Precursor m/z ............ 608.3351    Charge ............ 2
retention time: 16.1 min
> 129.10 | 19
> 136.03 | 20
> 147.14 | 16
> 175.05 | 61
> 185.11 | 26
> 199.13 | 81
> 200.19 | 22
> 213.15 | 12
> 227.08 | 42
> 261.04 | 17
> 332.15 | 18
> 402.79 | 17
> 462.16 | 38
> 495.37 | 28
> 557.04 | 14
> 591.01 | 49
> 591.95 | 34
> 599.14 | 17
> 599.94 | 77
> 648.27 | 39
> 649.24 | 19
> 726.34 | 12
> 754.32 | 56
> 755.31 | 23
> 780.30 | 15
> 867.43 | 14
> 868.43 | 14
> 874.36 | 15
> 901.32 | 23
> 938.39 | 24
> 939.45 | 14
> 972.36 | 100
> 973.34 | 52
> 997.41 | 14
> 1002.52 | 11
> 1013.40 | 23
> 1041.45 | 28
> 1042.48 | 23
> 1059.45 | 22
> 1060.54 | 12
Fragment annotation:
- 175.05: y1 +R
- 462.16: y4 +IAC
- 648.27: y6 +GE
- 402.79: y7^2 +R
- 495.37: y9^2 +AN
- 227.08: b2 +LI
- 754.32: b7
- 867.43: b8 +I
- 938.39: b9 +A
- 1041.45: b10 +C
- 261.04: y2-NH3
- 332.15: y3-NH3
- 901.32: y8-NH3
- 972.36: y9-NH3
- 199.13: a2
- 726.34: a7
- 599.14: parent-H2O^2
- 649.24: y6 13C
- 755.31: b7 13C
- 939.45: b9 13C
- 973.34: y9-NH3 13C
- 1042.48: b10 13C
Interpretation: LIANRGEIACR, confident, 99%
Modifications: none | Formula: C50H90N18O15S | Theoretical neutral mass: 1214.6554 Da | Cleavages seen: 7 of 10 | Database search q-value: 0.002 | Observed mass: 1214.656 Da | Cleavage: one end was not made by the enzyme

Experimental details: In terms of species, the sample is from Xenopus laevis. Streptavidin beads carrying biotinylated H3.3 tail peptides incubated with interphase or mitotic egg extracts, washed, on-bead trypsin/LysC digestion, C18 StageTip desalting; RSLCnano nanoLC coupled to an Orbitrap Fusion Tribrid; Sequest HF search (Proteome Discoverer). Digestion enzyme: trypsin. Tandem mass spectra were obtained by HCD. The fragment scans are low resolution (about ±0.5 m/z).